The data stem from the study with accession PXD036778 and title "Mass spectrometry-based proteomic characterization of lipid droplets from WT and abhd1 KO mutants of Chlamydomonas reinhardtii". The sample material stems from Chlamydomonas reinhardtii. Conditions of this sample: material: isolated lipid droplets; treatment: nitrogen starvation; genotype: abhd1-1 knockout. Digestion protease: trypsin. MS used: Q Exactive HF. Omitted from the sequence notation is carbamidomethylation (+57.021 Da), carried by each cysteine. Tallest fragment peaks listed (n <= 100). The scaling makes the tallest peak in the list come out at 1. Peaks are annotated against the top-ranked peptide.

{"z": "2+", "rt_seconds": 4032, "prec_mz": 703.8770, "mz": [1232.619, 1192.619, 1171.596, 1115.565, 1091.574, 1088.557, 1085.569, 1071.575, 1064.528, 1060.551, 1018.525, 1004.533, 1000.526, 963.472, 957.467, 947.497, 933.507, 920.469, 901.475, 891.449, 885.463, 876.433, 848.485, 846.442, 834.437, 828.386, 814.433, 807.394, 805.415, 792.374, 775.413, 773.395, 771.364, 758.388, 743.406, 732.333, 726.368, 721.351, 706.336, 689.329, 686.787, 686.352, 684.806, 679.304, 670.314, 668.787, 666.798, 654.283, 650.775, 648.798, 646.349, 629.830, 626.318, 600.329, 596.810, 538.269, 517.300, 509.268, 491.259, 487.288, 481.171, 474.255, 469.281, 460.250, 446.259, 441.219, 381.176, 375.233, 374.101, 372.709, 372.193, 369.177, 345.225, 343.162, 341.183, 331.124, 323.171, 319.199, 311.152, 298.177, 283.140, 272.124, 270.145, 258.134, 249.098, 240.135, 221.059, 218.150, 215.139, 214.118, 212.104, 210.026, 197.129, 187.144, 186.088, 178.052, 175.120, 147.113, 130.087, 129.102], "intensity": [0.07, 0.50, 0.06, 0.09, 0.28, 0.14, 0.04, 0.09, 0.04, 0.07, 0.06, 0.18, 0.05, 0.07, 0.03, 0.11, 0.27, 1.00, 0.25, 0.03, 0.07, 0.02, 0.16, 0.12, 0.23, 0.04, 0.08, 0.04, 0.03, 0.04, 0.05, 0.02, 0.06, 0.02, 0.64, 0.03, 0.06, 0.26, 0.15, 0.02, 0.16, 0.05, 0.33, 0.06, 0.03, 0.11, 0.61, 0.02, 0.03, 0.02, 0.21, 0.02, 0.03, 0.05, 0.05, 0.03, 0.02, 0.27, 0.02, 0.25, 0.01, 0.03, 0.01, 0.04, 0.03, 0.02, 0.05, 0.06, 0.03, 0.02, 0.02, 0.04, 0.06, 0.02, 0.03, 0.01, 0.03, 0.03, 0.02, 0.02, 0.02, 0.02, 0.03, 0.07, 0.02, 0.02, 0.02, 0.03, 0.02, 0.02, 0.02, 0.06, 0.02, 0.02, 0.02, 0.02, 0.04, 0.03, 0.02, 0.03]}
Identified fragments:
920.469 → b9
1192.619 → y12
1091.574 → y11
933.507 → y9
721.351 → y7
487.288 → y5
834.437 → y8
1004.533 → y10
1088.557 → b11
1171.596 → b12-H2O
596.810 → y12(2+)
341.183 → internal-PATA
270.145 → internal-PAT
446.259 → a5
147.113 → y1
218.150 → y2
319.199 → y3
129.102 → y1-H2O
474.255 → b5
187.144 → a2
298.177 → b3-H2O
215.139 → b2
197.129 → b2-H2O
130.087 → y1-NH3
469.281 → y5-H2O
Assignment: LTTSAVLPDPATAK, carrying a sodium ion in place of a proton (+21.982 Da) at an undetermined site (probable)
Protein: Uncharacterized protein (CHLRE_05g241950v5, A8I528)
Protein's organism: Chlamydomonas reinhardtii